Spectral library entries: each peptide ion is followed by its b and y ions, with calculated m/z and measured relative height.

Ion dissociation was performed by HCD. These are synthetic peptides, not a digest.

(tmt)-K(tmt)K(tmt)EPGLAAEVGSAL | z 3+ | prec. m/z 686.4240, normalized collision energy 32
806.51[999] "b9²⁺"
884.55[293] "b11²⁺"
741.98[250] "b8²⁺"
203.14[239] "y2"
856.04[239] "b10²⁺"
706.47[217] "b7²⁺"
928.07[185] "b12²⁺"
132.10[141] "y1"
537.37[130] "b3²⁺"
670.95[119] "b6²⁺"
614.41[43] "b5²⁺"
963.59[43] "b13²⁺"
290.17[33] "y3"
347.19[22] "y4"
446.26[22] "y5"
587.43[11] "b1"
1073.73[11] "b3"

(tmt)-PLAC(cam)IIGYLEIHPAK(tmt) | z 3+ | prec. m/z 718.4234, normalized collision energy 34
544.37[999] "y3"
376.28[230] "y1"
341.22[210] "y4²⁺"
681.42[170] "y4"
954.56[160] "b7"
447.31[140] "y2"
805.45[140] "b12²⁺"
784.46[110] "b5"
897.54[90] "b6"
1117.63[90] "b8"
1359.75[80] "b10"
272.69[60] "y3²⁺"
1472.84[60] "b11"
397.76[50] "y5²⁺"
671.37[50] "b4"
794.51[50] "y5"
923.55[40] "y6"
440.31[30] "b2"
462.28[30] "y6²⁺"
1230.71[20] "b9"

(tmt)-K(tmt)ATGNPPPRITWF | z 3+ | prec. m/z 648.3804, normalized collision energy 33
465.79[999] "b5²⁺"
1013.56[230] "y8"
514.32[180] "b6²⁺"
930.58[170] "b5"
380.26[160] "b3²⁺"
408.77[160] "b4²⁺"
507.28[140] "y8²⁺"
916.50[140] "y7"
329.74[80] "b2²⁺"
819.45[80] "y6"
294.22[70] "b1²⁺"
458.76[70] "y7²⁺"
166.09[60] "y1"
352.17[50] "y2"
1184.62[40] "y10"
587.43[30] "b1"
796.49[30] "b11²⁺"
689.42[20] "b9²⁺"
816.53[20] "b4"
1127.60[20] "y9"
1285.67[20] "y11"
1356.71[20] "y12"
658.47[10] "b2"
889.53[10] "b12²⁺"

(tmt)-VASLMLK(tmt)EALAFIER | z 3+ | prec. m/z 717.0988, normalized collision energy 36
175.12[999] "y1"
793.49[874] "b11²⁺"
911.03[749] "y14²⁺"
701.43[500] "b9²⁺"
757.97[500] "b10²⁺"
867.03[500] "b12²⁺"
329.24[375] "b1"
665.91[375] "b8²⁺"
819.47[375] "y7"
988.09[375] "b14²⁺"
304.16[250] "y2"
400.28[250] "b2"
487.31[250] "b3"
600.39[250] "b4"
601.39[250] "b7²⁺"
731.43[250] "b5"
875.51[250] "y13²⁺"
948.51[250] "y8"
709.93[125] "y10²⁺"
748.44[125] "y6"
775.45[125] "y11²⁺"
844.52[125] "b6"
923.57[125] "b13²⁺"

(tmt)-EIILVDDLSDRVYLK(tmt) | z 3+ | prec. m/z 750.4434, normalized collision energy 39
611.87[999] "y8²⁺"
454.30[809] "y5²⁺"
359.21[679] "b1"
669.38[500] "y9²⁺"
472.30[480] "b2"
376.28[430] "y1"
585.38[430] "b3"
698.46[320] "b4"
652.42[270] "y3"
1027.59[230] "b7"
489.36[220] "y2"
751.49[170] "y4"
912.56[150] "b6"
889.52[120] "y13²⁺"
797.53[110] "b5"
946.06[110] "y14²⁺"
832.97[100] "y12²⁺"
776.43[60] "y11²⁺"
726.90[50] "y10²⁺"
511.81[40] "y6²⁺"
555.33[40] "y7²⁺"
880.99[30] "b13²⁺"
907.59[30] "y5"
937.53[30] "b14²⁺"
1342.73[30] "b10"
799.45[20] "b12²⁺"
1140.67[20] "b8"
1222.74[10] "y8"

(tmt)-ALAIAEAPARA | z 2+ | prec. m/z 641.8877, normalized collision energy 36
301.21[999] "b1"
485.28[529] "y5"
414.29[490] "b2"
485.33[390] "b3"
798.49[330] "b6"
598.41[320] "b4"
414.25[260] "y4"
669.45[250] "b5"
869.53[210] "b7"
685.36[160] "y7"
614.33[90] "y6"
246.16[70] "y2"
982.57[70] "y10"
317.19[20] "y3"
1037.62[20] "b9"

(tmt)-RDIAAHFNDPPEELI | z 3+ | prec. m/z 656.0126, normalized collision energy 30
635.33[999] "b9²⁺"
861.43[460] "b13²⁺"
683.86[190] "b10²⁺"
796.90[150] "b12²⁺"
1269.65[140] "b9"
245.19[110] "y2"
577.82[100] "b8²⁺"
132.10[90] "y1"
697.38[80] "y6"
917.97[60] "b14²⁺"
447.26[50] "b6²⁺"
520.80[30] "b7²⁺"
501.30[20] "b2"
756.46[20] "b5"
600.32[10] "y5"

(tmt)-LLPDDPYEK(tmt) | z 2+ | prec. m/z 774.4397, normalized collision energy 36
343.25[999] "b1"
456.34[889] "b2"
783.45[849] "b5"
1092.54[649] "y7"
376.28[300] "y1"
668.42[250] "b4"
880.46[220] "y5"
505.32[150] "y2"
1205.63[140] "y8"
546.77[50] "y7²⁺"
1172.60[50] "b8"
995.49[40] "y6"
603.32[30] "y8²⁺"
1043.56[20] "b7"

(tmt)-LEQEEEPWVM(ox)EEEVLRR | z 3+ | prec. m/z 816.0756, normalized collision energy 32
987.48[999] "b6"
730.37[500] "y11²⁺"
175.12[400] "y1"
858.44[350] "b5"
272.19[200] "y4²⁺"
343.25[200] "b1"
401.23[200] "y6²⁺"
472.30[200] "b2"
729.40[200] "b4"
336.71[150] "y5²⁺"
600.36[150] "b3"
1052.49[100] "y16²⁺"
1077.54[100] "y8"
1136.55[100] "b16²⁺"
1270.62[100] "b8"
444.30[50] "y3"
539.27[50] "y8²⁺"
672.42[50] "y5"

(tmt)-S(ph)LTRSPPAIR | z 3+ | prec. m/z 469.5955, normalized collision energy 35
175.12[999] "y1"
553.35[949] "y5"
456.29[589] "y4"
640.38[589] "y6"
560.29[400] "b8²⁺"
277.18[330] "y5²⁺"
505.81[270] "y9²⁺"
384.20[240] "b4²⁺"
398.74[200] "y7²⁺"
449.27[150] "y8²⁺"
397.17[140] "b1"
427.72[140] "b5²⁺"
288.20[110] "y2"
359.24[60] "y3"
616.83[60] "b9²⁺"
524.77[50] "b7²⁺"
228.65[40] "y4²⁺"
320.69[40] "y6²⁺"
476.25[40] "b6²⁺"

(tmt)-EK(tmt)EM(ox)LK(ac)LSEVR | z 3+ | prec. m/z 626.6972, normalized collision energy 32
274.19[999] "y2"
175.12[270] "y1"
638.37[240] "b6²⁺"
802.95[230] "b9²⁺"
423.26[160] "b3²⁺"
603.35[120] "y5"
694.91[110] "b7²⁺"
738.43[80] "b8²⁺"
773.45[70] "y6"
358.74[60] "b2²⁺"
359.21[60] "b1"
490.26[60] "y4"
496.78[60] "b4²⁺"
553.32[50] "b5²⁺"
852.49[50] "b10²⁺"
886.54[40] "y7"
760.44[20] "y10²⁺"
403.23[10] "y3"

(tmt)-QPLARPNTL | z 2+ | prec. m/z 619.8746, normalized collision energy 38
358.23[999] "b1"
881.52[859] "y8"
398.26[190] "b5²⁺"
568.37[160] "b3"
639.40[150] "b4"
444.25[140] "y4"
455.28[60] "b2"
671.38[50] "y6"
233.15[40] "y2"
503.80[40] "b7²⁺"
554.33[30] "b8²⁺"
600.35[30] "y5"
784.47[30] "y7"
795.50[20] "b5"
132.10[10] "y1"
347.19[10] "y3"

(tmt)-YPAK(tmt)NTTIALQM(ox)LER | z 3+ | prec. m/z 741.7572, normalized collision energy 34
393.23[999] "b1"
709.92[768] "b9²⁺"
175.12[596] "y1"
617.86[442] "b7²⁺"
674.41[384] "b8²⁺"
766.47[288] "b10²⁺"
567.34[211] "b6²⁺"
916.02[211] "y14²⁺"
516.82[192] "b5²⁺"
830.50[192] "b11²⁺"
459.79[173] "b4²⁺"
417.25[77] "y3"
304.16[58] "y2"
561.32[58] "b3"
876.46[58] "y7"
904.01[38] "b12²⁺"
989.54[38] "y8"